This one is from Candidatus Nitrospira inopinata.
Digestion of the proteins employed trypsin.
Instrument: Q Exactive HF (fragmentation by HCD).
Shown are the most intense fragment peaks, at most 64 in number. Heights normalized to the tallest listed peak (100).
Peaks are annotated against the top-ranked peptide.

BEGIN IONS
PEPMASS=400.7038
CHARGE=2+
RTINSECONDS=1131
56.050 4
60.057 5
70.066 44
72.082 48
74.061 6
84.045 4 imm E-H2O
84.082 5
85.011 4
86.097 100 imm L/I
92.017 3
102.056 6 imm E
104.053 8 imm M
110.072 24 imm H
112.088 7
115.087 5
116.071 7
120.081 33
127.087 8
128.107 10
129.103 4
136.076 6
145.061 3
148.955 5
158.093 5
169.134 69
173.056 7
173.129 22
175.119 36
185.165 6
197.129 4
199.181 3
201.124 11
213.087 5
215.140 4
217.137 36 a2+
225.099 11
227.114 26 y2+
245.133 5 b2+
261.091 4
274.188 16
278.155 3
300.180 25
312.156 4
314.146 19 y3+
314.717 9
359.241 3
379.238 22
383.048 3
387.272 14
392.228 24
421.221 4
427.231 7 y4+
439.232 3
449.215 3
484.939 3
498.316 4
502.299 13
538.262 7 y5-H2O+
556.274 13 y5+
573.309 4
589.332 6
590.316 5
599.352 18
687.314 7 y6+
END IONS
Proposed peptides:
- LMEISHA (firm)
Formula: C34H57N9O11S
Monoisotopic mass: 799.3898 Da
Organism: Candidatus Nitrospira
Residues whose order the peaks leave open: H6-A7